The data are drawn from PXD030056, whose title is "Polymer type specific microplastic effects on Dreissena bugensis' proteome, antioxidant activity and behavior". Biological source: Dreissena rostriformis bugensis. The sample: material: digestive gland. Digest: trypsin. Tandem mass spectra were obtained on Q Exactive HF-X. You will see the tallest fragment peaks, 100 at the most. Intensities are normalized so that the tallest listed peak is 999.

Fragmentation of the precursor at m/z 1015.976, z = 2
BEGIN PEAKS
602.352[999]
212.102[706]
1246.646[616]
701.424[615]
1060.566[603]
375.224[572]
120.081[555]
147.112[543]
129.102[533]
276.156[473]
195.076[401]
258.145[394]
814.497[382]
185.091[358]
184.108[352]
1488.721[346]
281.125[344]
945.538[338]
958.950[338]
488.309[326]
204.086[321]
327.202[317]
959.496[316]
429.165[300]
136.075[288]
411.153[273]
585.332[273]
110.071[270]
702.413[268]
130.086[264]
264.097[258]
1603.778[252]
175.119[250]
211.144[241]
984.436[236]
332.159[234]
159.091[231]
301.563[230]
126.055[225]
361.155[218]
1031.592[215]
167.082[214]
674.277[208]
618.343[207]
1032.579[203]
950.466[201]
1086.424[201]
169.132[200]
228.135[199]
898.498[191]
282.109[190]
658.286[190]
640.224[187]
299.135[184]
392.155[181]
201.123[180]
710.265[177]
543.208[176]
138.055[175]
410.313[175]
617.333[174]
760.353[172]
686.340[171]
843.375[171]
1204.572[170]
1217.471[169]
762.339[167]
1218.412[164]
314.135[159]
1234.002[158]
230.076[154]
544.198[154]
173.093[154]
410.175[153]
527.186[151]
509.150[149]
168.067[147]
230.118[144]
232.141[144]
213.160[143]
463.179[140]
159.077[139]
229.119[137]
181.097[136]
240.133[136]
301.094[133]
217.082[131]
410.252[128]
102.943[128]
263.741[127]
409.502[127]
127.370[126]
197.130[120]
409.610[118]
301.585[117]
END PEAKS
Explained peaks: y1 +K = 147.11, y2 +E = 276.16, y3 +V = 375.22, y4 +L = 488.31, y5 +N = 602.35, y6 +V = 701.42, y7 +L = 814.50, y8 +M = 945.54, y9 +D = 1060.57, y10 +W = 1246.65, y14 = 1603.78, y17²⁺ +PSE = 958.95, b2 +NP = 212.10, b3 +S = 299.14, b5 +ED = 543.21, b10 = 1086.42, b11 +M = 1217.47, y1-H2O = 129.10, y1-NH3 = 130.09, y2-H2O = 258.15, y5-NH3 = 585.33, b2-NH3 = 195.08, b3-H2O = 281.13, b3-NH3 = 282.11, b4-NH3 = 411.15, b7-NH3 = 640.22, a2 = 184.11, internal PS-H2O = 167.08, internal PS = 185.09, internal VE-CO = 201.12, internal LV = 213.16, internal SE = 217.08, internal NL = 228.14, internal VE = 229.12, internal DGG = 230.08, internal PSE = 314.14, internal LVN = 327.20, internal PSED = 429.17, imm W = 159.09
Suggested sequence: NPSEDGGQWDMLVNLVEK
Chance of being right: 99%
Other contenders: none in contention
PTMs: none | Calculated monoisotopic mass: 2029.9415 Da | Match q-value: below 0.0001 | Neutral mass: 2029.937 Da | Residues the ladder does not order: G6-Q8